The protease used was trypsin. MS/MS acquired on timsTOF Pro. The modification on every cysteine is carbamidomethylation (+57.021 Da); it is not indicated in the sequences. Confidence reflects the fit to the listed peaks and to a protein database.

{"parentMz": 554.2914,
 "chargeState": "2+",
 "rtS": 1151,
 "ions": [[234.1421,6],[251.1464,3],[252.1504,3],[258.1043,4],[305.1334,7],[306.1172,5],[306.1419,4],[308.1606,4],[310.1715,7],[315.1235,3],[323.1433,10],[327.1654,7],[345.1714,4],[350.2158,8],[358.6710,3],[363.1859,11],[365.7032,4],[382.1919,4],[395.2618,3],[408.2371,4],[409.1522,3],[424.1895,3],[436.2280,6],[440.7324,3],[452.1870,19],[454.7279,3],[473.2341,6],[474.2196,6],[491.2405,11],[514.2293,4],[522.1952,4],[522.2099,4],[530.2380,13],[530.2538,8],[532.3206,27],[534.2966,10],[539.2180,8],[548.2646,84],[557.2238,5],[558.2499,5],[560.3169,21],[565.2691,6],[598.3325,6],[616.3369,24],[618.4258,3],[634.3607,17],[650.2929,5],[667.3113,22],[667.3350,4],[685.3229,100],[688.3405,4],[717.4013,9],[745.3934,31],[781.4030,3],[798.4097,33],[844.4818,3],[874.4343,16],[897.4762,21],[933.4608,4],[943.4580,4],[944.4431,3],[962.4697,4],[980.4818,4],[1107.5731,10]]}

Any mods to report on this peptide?
Yes, the peptide has cyclisation to pyroglutamate on the N-terminus.

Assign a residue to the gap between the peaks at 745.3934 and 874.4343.
Peak-to-peak difference 129.0409; matches glutamate (E), residue mass 129.0426.

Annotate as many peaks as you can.
234.1421 [y2], 310.1715 [b3], 323.1433 [internal HGQ], 345.1714 [y3-H2O], 350.2158 [internal VLH], 363.1859 [y3], 436.2280 [internal LHGQ], 440.7324 [y8-NH3²⁺], 452.1870 [internal HGQE], 473.2341 [y4-H2O], 474.2196 [y4-NH3], 491.2405 [y4], 530.2538 [y5-H2O], 532.3206 [a5], 548.2646 [y5], 560.3169 [b5], 667.3113 [y6-H2O], 685.3229 [y6], 717.4013 [a7], 745.3934 [b7], 798.4097 [y7], 874.4343 [b8], 897.4762 [y8], 943.4580 [b9-H2O], 944.4431 [b9-NH3], 1107.5731 [parent]

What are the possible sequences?
- [-17.0265]-QVVLHGQESK | 0.99

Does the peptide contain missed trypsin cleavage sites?
It has none.

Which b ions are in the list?
b3, b5, b7 and b8.